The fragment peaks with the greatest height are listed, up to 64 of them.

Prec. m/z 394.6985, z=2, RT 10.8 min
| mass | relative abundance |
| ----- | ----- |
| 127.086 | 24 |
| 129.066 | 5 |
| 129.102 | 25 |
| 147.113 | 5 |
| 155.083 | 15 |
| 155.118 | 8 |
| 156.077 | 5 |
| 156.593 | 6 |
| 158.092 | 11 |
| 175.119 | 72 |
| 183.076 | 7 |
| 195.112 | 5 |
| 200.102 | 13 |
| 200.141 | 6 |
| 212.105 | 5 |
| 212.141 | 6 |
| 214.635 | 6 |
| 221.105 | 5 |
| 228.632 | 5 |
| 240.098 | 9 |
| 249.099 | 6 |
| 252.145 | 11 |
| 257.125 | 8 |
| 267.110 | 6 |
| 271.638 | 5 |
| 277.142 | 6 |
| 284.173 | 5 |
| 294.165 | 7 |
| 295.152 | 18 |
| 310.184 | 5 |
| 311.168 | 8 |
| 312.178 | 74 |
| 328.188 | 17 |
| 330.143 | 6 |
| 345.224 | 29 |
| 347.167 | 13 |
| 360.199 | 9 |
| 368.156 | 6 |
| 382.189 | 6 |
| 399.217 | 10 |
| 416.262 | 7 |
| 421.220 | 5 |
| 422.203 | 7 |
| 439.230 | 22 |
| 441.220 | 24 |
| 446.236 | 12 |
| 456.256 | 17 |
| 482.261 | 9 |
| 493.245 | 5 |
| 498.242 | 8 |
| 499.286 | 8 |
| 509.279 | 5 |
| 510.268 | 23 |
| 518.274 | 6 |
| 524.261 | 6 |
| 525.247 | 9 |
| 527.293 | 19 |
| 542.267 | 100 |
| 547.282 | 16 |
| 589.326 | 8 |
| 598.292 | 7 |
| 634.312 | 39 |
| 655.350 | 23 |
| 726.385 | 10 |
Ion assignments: 175.119 (y1), 347.167 (y3), 446.236 (y4), 547.282 (y5), 634.312 (y6), 155.083 (b2), 158.092 (y1-NH3), 330.143 (y3-NH3), 127.086 (a2)
What it could be:
1. GPSTVGDR, probability 98%
Modified residues: none | Chemical formula: C31H53N11O13 | Theoretical neutral mass: 787.3824 Da | Precursor error: +0.0 ppm | Intensity explained: 23% | Backbone bonds with an ion: 5 of 7 | Organism: Mus musculus | Precursor neutral mass: 787.382 Da
Likely also present: KAQQAITEHR (3+), giving 200.141 (b2), 312.178 (y2), 441.220 (y3), 456.256 (b4), 527.293 (b5), 542.267 (y4), 655.350 (y5), 726.385 (y6)

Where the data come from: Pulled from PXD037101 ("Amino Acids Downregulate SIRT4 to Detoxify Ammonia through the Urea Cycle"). Source organism: Mus musculus. Experimental condition: material: liver; extract: carbamyl-lysine peptide immunoenrichment. Proteolysis: trypsin. Instrument: Orbitrap Fusion Lumos; fragmentation: HCD.